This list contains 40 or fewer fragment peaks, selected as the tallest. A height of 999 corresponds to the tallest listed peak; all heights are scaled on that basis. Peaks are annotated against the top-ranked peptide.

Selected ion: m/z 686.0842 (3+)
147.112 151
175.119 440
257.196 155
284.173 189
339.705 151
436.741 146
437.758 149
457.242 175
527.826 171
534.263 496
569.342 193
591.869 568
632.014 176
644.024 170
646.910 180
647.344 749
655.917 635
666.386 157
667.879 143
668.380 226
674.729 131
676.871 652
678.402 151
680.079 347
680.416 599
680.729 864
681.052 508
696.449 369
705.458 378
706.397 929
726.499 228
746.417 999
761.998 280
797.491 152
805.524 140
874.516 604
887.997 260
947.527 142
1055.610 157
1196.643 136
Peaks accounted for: 175.119 = y1, 534.263 = y5, 647.344 = y6, 746.417 = y7, 874.516 = y8, 437.758 = y8++, 726.499 = b6, 527.826 = b10++, 591.869 = b11++, 655.917 = b12++, 705.458 = b13++, 761.998 = b14++, 646.910 = b12-H2O++, 696.449 = b13-H2O++, 680.079 = p-H2O+++, 680.416 = p-NH3+++, 257.196 = int. KK, 457.242 = int. PSGSK
Top hit: KTRVKLPSGSKKVISSANR
Probability correct: 0.90
Alternatives: n/a
Formula: C88H162N30O26 | Monoisotopic mass: 2055.2277 Da | Backbone bonds with an ion: 7 of 18 | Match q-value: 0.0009 | From protein: Large ribosomal subunit protein uL2 (RPL8, P62917) | Residues: 145-163 | Species: Homo sapiens

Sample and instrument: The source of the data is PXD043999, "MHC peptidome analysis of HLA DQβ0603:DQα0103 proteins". The sample is from Homo sapiens. HLA-DQ peptides eluted from purified protein, C18 cartridge cleanup (0.1% TFA wash, 50% acetonitrile elution), nanoLC C18 60 min gradient, Q Exactive data-dependent CID MS/MS, label free. Sample conditions: material: EBV-transformed B cell line, HLA-DQ peptidome. These peptides were analyzed without prior protease digestion. Instrument: Q Exactive (fragmentation by HCD).